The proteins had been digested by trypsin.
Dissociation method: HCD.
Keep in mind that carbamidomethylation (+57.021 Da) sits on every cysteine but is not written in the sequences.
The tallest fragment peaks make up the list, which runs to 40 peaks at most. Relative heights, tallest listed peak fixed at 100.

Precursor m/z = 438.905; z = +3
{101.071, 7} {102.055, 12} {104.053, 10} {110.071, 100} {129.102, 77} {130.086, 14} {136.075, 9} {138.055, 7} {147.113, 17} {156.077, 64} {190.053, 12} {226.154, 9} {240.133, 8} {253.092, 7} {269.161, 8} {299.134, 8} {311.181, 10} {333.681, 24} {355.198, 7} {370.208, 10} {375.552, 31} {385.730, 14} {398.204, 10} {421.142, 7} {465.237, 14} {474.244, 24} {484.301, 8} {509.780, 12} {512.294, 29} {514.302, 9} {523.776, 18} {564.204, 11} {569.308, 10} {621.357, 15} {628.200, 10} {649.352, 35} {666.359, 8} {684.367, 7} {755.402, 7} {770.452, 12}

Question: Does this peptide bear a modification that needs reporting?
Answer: No, there is none to report.

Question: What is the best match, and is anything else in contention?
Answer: NRIQHPSNVLH [secure]

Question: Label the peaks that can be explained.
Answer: immonium H at 110.07, y1 at 156.08, b5 at 649.35, b4 at 512.29, y6(2+) at 333.68, b8(2+) at 474.24, b9(2+) at 523.78, a5 at 621.36, int(PSNV) at 398.20, y5 at 569.31, int(PSN) at 299.13, y2 at 269.16, a4 at 484.30, y6 at 666.36, immonium Q at 101.07